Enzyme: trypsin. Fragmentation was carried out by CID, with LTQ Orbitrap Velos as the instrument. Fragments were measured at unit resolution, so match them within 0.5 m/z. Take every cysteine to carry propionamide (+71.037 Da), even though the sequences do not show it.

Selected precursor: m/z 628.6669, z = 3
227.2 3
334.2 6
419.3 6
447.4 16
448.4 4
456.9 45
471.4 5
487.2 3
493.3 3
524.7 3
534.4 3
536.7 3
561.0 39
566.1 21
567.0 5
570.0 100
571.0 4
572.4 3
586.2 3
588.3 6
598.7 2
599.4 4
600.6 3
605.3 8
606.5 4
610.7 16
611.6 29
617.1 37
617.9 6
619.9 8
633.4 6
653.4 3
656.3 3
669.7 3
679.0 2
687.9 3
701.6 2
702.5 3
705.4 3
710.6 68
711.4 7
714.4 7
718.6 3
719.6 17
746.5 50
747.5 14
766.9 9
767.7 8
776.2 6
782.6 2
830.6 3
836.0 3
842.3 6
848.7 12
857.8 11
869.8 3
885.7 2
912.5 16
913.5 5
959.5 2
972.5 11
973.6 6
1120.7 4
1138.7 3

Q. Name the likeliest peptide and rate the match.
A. VAYIWIPEPTDQPVQK
Estimated probability: 99%
Also possible: none

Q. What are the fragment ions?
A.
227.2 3 ?
334.2 6 b3
419.3 6 ?
447.4 16 b4
448.4 4 b4 13C
456.9 45 y8++
471.4 5 y4
487.2 3 ?
493.3 3 ?
524.7 3 ?
534.4 3 ?
536.7 3 ?
561.0 39 y10-H2O++
566.1 21 ?
567.0 5 ?
570.0 100 y10++
571.0 4 ?
572.4 3 ?
586.2 3 ?
588.3 6 ?
598.7 2 ?
599.4 4 y5
600.6 3 ?
605.3 8 a5
606.5 4 ?
610.7 16 ?
611.6 29 ?
617.1 37 ?
617.9 6 ?
619.9 8 ?
633.4 6 b5
653.4 3 ?
656.3 3 ?
669.7 3 ?
679.0 2 ?
687.9 3 ?
701.6 2 ?
702.5 3 ?
705.4 3 ?
710.6 68 y12-H2O++
711.4 7 ?
714.4 7 y6
718.6 3 ?
719.6 17 y12++
746.5 50 b6
747.5 14 b6 13C
766.9 9 y13-H2O++
767.7 8 ?
776.2 6 y13++
782.6 2 ?
830.6 3 ?
836.0 3 ?
842.3 6 ?
848.7 12 y14-H2O++
857.8 11 y14++
869.8 3 ?
885.7 2 ?
912.5 16 y8
913.5 5 y8 13C
959.5 2 ?
972.5 11 b8
973.6 6 b8 13C
1120.7 4 ?
1138.7 3 y10

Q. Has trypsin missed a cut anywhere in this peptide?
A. No.

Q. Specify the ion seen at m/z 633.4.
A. Ion b5 is the peak at m/z 633.4: the first 5 residues (VAYIW), charge 1+.

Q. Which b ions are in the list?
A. b3, b4, b5, b6 and b8.

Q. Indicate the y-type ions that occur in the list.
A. y4, y5, y6, y8, y10, y12, y13 and y14.